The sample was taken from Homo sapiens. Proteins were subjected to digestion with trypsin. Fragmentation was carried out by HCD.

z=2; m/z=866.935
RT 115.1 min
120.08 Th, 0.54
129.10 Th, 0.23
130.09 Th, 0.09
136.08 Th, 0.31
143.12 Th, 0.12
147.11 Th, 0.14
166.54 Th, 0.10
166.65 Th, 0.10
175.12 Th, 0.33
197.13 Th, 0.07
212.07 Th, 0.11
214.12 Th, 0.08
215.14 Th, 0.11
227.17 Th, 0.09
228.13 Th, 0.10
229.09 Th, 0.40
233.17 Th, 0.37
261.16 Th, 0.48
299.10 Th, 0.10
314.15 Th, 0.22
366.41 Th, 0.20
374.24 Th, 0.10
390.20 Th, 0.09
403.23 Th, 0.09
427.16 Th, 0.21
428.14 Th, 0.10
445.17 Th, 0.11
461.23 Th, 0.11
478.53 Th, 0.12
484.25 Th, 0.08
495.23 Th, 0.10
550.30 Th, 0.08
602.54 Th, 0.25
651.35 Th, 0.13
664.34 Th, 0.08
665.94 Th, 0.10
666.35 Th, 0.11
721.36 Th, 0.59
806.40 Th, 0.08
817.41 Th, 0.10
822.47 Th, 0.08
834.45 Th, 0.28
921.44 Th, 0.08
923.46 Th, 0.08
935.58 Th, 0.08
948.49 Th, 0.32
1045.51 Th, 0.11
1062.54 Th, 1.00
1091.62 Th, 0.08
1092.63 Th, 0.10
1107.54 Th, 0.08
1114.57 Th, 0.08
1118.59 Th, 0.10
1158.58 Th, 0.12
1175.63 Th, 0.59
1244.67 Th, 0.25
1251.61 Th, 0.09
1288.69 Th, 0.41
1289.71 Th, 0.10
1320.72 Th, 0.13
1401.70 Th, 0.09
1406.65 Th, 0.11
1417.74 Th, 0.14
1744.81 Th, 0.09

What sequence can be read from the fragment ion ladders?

The precursor at m/z 866.935 with charge 2+ has a neutral mass of 1731.855 Da.

y series from the C-terminal end, starting value H2O + H+ (19.018):
y1 175.12: +156.10 = R
y3 403.23: +228.11 = perhaps D + L/I, or E + V, or M + P (order unknown)
y4 550.30: +147.07 = F
y5 664.34: +114.04 = N
y6 721.36: +57.02 = G
y7 834.45: +113.09 = L/I
y8 948.49: +114.04 = N
y9 1062.54: +114.05 = N
y10 1175.63: +113.09 = L/I
What is left from the last y ion to MH+: 557.23 = a gap, left open

b ions, from the N-terminus, starting at a proton (1.007):
b2 229.09: +228.08 = perhaps M + P, or N + N (order unknown)
b4 445.17: +216.08 = perhaps D + T, or E + S (order unknown)

The complement of y 1175.63 lies 113.07 from b 445.17: L/I

Reading, N- to C-terminus: [228.08 Da][216.08 Da]LLNNLGNF[228.11 Da]R (unresolved stretches are given as masses). Leu and Ile weigh the same, so both are written L.

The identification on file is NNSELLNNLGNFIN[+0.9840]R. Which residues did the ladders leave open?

228.08 Da is NN, whose residues add up to 228.086.
216.08 Da is SE, whose residues add up to 216.075.
228.11 Da is IN[+0.9840], whose residues add up to 228.111.
Its calculated mass is 1731.854 Da, and the precursor gives 1731.855.

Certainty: firm
Peak annotations:
  120.08 imm(F)
  175.12 y(1)
  212.07 b(2)-NH3
  227.17 internal LL
  228.13 internal LN
  229.09 b(2)
  233.17 internal FI-CO
  261.16 internal FI
  299.10 b(3)-NH3
  403.23 y(3)
  427.16 b(4)-H2O
  428.14 b(4)-NH3
  445.17 b(4)
  550.30 y(4)
  664.34 y(5)
  721.36 y(6)
  834.45 y(7)
  948.49 y(8)
  1045.51 y(9)-NH3
  1062.54 y(9)
  1158.58 y(10)-NH3
  1175.63 y(10)
  1288.69 y(11)
  1417.74 y(12)